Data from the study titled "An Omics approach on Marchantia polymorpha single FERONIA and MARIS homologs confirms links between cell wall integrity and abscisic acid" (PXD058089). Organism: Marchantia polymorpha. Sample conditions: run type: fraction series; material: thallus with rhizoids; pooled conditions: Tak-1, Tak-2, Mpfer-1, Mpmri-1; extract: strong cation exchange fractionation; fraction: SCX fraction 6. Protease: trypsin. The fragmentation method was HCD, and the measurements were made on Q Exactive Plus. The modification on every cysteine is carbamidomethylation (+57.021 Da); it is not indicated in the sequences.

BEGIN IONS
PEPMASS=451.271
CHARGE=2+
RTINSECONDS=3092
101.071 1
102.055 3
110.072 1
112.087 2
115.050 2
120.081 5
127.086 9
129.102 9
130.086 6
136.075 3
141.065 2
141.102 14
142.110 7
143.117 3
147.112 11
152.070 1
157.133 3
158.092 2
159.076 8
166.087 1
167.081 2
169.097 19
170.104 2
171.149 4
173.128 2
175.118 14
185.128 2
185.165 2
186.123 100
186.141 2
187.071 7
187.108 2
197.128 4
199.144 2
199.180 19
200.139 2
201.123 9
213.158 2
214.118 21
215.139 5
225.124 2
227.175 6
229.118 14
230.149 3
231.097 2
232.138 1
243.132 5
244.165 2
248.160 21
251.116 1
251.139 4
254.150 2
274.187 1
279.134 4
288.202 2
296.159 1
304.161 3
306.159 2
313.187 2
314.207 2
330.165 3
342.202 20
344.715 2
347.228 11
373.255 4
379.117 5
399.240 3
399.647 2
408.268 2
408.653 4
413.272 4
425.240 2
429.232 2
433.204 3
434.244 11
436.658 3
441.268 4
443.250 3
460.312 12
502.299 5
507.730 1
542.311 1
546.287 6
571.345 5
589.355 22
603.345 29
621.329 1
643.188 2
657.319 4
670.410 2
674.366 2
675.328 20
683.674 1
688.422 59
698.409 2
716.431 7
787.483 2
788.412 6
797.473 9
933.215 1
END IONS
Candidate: NVVELVTK (99%)
Elemental formula: C40H72N10O13
Cleavages seen: 7 of 7
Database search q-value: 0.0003
Neutral mass: 900.527 Da
Fragment assignments: imm E at 102.055, y1-H2O at 129.102, y1-NH3 at 130.086, y1 at 147.112, VV-CO internal at 171.149, VT-CO internal at 173.128, LV-CO internal at 185.165, a2 at 186.123, VV internal at 199.144, VT internal at 201.123, LV internal at 213.158, b2 at 214.118, EL-CO internal at 215.139, EL-H2O internal at 225.124, VE internal at 229.118, y2-H2O at 230.149, EL internal at 243.132, y2 at 248.160, b3-NH3 at 296.159, b3 at 313.187, LVT internal at 314.207, VEL internal at 342.202, y6(2+) at 344.715, y3 at 347.228, VVEL internal at 441.268, ELVT internal at 443.250, y4 at 460.312, y5-H2O at 571.345, y5 at 589.355, y6-H2O at 670.410, y6 at 688.422, y7 at 787.483
Likely interfering peptide: DAITEVVR/2 at m/z 451.75, with y1 at 175.118, b2 at 187.071, y2 at 274.187, y3 at 373.255, y4 at 502.299, y5 at 603.345, y6 at 716.431